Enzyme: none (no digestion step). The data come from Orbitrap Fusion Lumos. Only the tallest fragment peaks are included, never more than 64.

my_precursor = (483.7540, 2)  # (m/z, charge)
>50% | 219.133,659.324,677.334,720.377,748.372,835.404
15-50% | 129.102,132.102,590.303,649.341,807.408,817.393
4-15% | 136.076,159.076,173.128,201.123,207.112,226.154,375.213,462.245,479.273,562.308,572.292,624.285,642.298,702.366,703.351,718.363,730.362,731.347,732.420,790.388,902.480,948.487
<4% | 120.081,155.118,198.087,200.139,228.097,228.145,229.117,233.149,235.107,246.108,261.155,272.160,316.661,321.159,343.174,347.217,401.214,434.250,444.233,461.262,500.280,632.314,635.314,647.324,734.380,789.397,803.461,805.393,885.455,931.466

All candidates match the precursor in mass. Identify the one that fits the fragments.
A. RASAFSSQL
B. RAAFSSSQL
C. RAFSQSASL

Choice C (RAFSQSASL).

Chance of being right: 99%
Interpreted peaks:
ion	m/z
F immonium	120.081
y1	132.102
int(SA)	159.076
y2-18	201.123
int(FS-28)	207.112
y2	219.133
int(SAS-18)	228.097
b2	228.145
int(FS)	235.107
int(SAS)	246.108
y3-18	272.160
a3	347.217
b3	375.213
a4	434.250
b4-18	444.233
b4	462.245
a5	562.308
b5-18	572.292
b5	590.303
a6	649.341
b6-18	659.324
b6	677.334
a7	720.377
b7-18	730.362
b7-17	731.347
b7	748.372
a8	807.408
b8-18	817.393
b8	835.404